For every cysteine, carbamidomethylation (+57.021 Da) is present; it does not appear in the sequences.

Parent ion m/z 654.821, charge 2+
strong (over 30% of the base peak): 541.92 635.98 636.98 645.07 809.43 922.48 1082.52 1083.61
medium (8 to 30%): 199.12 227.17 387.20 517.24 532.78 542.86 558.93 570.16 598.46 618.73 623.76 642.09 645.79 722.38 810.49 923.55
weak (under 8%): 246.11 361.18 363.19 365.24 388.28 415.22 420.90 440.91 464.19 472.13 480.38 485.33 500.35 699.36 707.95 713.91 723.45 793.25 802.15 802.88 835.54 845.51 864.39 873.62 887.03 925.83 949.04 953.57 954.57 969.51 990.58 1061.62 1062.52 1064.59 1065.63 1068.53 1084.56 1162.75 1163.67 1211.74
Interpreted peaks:
363.19: y3 +DTK
464.19: y4 +T
722.38: y6 +EE
809.43: y7 +S
922.48: y8 +L
1082.52: y9 +C
541.92: y9++
598.46: y10++ +I
227.17: b2 +II
387.20: b3 +C
500.35: b4 +L
845.51: b7 +SEE
1061.62: b9 +TD
1064.59: y9-H2O
532.78: y9-H2O++
199.12: a2
645.79: precursor-H2O++
388.28: b3 13C
723.45: y6 13C
810.49: y7 13C
923.55: y8 13C
1083.61: y9 13C
Best candidate: IICLSEETDTK
Confidence: 99%
Modified residues: only the fixed ones | Elemental formula: C54H93N13O22S | Calculated mass: 1307.6279 Da | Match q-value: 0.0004 | Measured neutral mass: 1307.627 Da

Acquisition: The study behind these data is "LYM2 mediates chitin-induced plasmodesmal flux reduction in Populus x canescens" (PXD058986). Species of origin: Populus tremula x Populus alba. Leaf extract chitin magnetic-bead pull-down, SDS-PAGE, excised gel region in-gel trypsin digest, C18 stage tip; nanoLC on Acclaim PepMap RSLC, Orbitrap Velos Pro, data-dependent top15 CID in ion trap (MaxQuant peak lists). Digestion protease: trypsin. Acquisition was done on LTQ Orbitrap Velos. Fragment masses are of low resolution, good to about 0.5 m/z.